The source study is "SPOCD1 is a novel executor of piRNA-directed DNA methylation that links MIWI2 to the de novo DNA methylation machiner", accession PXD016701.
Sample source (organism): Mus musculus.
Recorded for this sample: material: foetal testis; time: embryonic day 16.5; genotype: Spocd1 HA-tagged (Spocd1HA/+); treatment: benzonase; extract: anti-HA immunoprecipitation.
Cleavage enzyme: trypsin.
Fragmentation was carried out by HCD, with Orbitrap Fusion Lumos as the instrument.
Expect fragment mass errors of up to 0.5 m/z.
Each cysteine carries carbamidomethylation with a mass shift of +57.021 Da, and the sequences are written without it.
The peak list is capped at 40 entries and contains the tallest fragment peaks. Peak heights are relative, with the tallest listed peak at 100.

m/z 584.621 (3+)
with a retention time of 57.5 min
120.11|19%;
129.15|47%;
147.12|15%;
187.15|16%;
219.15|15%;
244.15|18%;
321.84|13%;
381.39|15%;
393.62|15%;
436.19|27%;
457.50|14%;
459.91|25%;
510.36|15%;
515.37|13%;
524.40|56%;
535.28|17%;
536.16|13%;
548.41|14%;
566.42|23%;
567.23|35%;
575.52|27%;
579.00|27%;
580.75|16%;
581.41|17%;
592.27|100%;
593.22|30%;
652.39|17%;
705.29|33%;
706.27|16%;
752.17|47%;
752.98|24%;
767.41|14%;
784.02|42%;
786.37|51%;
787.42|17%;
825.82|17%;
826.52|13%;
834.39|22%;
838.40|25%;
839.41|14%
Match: GKGRQDFEELGVCTR (prob. 0.99)
Elemental formula: C72H118N24O25S; Calculated monoisotopic mass: 1750.8421 Da; Intensity explained: 45%; Bond coverage: 7 of 14; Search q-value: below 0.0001; Taxon: Mus musculus; Neutral mass: 1750.841 Da; Stretches of unproven order: G1-K2, G3-D6, F7-E8, C13-R15
Peak assignments: y3 = 436.19, y4 = 535.28, y5 = 592.27, y6 = 705.29, y7 = 834.39, y13(2+) = 784.02, b6(2+) = 321.84, b8(2+) = 459.91, b9(2+) = 524.40, b10(2+) = 580.75, b5-NH3 = 510.36, b9-H2O(2+) = 515.37, imm. F = 120.11, y5+i = 593.22, y6+i = 706.27